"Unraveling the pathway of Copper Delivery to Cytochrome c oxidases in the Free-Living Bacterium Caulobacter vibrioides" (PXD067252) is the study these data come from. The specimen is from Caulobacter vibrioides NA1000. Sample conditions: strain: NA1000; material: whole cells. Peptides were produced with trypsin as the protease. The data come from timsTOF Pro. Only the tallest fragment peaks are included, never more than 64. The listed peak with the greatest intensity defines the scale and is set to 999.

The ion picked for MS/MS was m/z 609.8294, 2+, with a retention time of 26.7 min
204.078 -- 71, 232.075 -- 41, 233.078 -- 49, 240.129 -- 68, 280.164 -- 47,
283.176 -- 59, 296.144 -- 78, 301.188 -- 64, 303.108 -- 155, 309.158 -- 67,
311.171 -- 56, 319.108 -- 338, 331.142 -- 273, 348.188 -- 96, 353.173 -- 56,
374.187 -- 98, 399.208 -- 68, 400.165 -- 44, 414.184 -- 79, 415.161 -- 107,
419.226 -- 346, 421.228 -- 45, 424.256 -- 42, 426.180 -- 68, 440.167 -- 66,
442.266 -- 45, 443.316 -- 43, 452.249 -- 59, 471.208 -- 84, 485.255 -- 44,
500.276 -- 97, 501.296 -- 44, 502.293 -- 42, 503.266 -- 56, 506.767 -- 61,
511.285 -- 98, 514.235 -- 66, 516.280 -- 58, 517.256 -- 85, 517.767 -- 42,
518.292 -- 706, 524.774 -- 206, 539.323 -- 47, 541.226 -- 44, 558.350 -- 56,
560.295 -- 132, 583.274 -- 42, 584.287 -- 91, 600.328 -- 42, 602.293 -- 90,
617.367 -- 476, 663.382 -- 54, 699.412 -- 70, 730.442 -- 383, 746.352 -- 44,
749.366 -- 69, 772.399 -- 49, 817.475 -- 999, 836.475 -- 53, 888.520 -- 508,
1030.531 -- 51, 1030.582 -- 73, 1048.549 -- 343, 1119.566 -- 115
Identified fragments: 817.475: y9+; 518.292: y6+; 888.520: y10+; 617.367: y7+; 730.442: y8+; 419.226: y5+; 1048.549: y11+; 319.108: C[+57.0215]AS internal; 331.142: b3+; 524.774: y11++; 560.295: y12++; 1119.566: y12+; 500.276: y6-H2O+; 348.188: y4+; 584.287: b6-H2O+; 602.293: b6+; 471.208: b5-H2O+; 204.078: AC[+57.0215]-CO internal; 1030.531: y11-H2O+; 600.328: y7-NH3+; 232.075: AC[+57.0215] internal
Interpretation: VAC[+57.0215]ASLVVASGGK
Match probability: 0.99
Lower-ranked matches: none
Molecular formula: C51H91N15O17S
Error: +0.4 ppm
Explained intensity: 67%
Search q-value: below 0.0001
Protein's organism: Caulobacter vibrioides